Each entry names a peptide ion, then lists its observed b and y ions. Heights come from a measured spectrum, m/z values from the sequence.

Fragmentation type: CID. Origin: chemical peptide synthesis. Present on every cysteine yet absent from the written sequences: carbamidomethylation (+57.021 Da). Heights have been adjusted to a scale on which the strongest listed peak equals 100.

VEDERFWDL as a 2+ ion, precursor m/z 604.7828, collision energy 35
(229.118, 16.13) [b2]  (247.129, 15.05) [y2]  (344.145, 4.30) [b3]  (368.692, 1.07) [y5++]  (433.208, 5.38) [y3]  (473.188, 20.43) [b4]  (481.722, 10.75) [b7++]  (490.727, 1.07) [y7++]  (539.235, 100.00) [b8++]  (555.249, 3.23) [y8++]
(580.277, 7.53) [y4]  (629.289, 10.75) [b5]  (736.378, 5.38) [y5]  (776.357, 13.98) [b6]  (865.420, 4.30) [y6]  (962.437, 36.55) [b7]  (980.447, 35.47) [y7]  (1077.464, 12.90) [b8]  (1109.490, 2.15) [y8]

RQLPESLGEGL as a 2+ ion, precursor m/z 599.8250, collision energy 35
(189.123, 14.00) [y2]  (285.167, 8.00) [b2]  (318.166, 5.00) [y3]  (375.187, 29.00) [y4]  (398.251, 91.99) [b3]  (412.735, 4.00) [b7++]  (441.246, 9.00) [b8++]  (488.271, 18.99) [y5]  (495.304, 3.00) [b4]  (505.767, 77.00) [b9++]
(534.278, 100.00) [b10++]  (575.304, 24.00) [y6]  (624.346, 31.01) [b5]  (704.346, 2.00) [y7]  (711.378, 23.00) [b6]  (801.399, 75.00) [y8]  (824.462, 87.99) [b7]  (881.484, 18.01) [b8]  (914.483, 6.00) [y9]  (1010.527, 49.00) [b9]
(1067.548, 10.00) [b10]

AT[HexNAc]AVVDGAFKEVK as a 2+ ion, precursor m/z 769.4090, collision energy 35
(246.181, 23.00) [y2]  (375.224, 6.00) [y3]  (376.171, 2.00) [b2]  (496.774, 3.00) [y9++]  (503.319, 4.00) [y4]  (546.277, 7.00) [b4]  (581.827, 14.00) [y11++]  (582.301, 6.00) [b10++]  (645.345, 1.00) [b5]  (646.822, 2.00) [b11++]
(650.387, 14.00) [y5]  (721.424, 4.00) [y6]  (760.372, 7.00) [b6]  (778.446, 100.00) [y7]  (893.473, 33.01) [y8]  (992.541, 50.00) [y9]  (1091.609, 21.00) [y10]  (1162.647, 14.00) [y11]  (1163.594, 8.00) [b10]  (1292.637, 37.99) [b11]
(1391.705, 11.00) [b12]

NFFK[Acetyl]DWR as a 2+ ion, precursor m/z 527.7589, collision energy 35
(175.119, 5.00) [y1]  (262.119, 24.00) [b2]  (361.198, 43.99) [y2]  (397.203, 10.00) [y5++]  (409.187, 17.00) [b3]  (470.737, 15.00) [y6++]  (476.225, 25.00) [y3]  (579.293, 9.00) [b4]  (646.331, 30.00) [y4]  (694.320, 31.01) [b5]
(793.399, 100.00) [y5]  (880.399, 3.00) [b6]

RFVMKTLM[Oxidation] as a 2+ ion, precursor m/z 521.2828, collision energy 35
(166.053, 41.94) [y1]  (279.137, 48.39) [y2]  (380.185, 9.68) [y3]  (382.218, 9.68) [b6++]  (403.245, 19.36) [b3]  (438.760, 41.94) [b7++]  (508.280, 9.68) [y4]  (534.286, 32.25) [b4]  (639.320, 9.68) [y5]  (662.381, 100.00) [b5]
(738.389, 3.23) [y6]  (763.428, 35.47) [b6]  (876.512, 67.72) [b7]  (885.457, 9.68) [y7]

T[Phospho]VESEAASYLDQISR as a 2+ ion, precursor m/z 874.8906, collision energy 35
(262.151, 20.00) [y2]  (281.090, 2.00) [b2]  (375.235, 25.00) [y3]  (410.132, 9.00) [b3]  (447.738, 3.00) [y7++]  (491.254, 3.00) [y8++]  (497.164, 4.00) [b4]  (503.294, 30.00) [y4]  (526.772, 3.00) [y9++]  (562.291, 2.00) [y10++]
(618.321, 100.00) [y5]  (626.207, 12.00) [b5]  (670.328, 81.01) [y12++]  (697.244, 15.00) [b6]  (731.405, 79.00) [y6]  (734.849, 18.99) [y13++]  (768.281, 20.00) [b7]  (784.384, 6.00) [y14++]  (855.313, 8.00) [b8]  (894.468, 66.02) [y7]
(981.500, 93.02) [y8]  (1018.377, 6.00) [b9]  (1052.537, 62.01) [y9]  (1123.574, 54.00) [y10]  (1131.461, 16.00) [b10]  (1246.488, 6.00) [b11]  (1252.617, 12.00) [y11]  (1339.649, 31.01) [y12]  (1374.546, 6.00) [b12]  (1468.691, 10.00) [y13]
(1487.630, 18.01) [b13]  (1567.760, 2.00) [y14]  (1574.662, 8.00) [b14]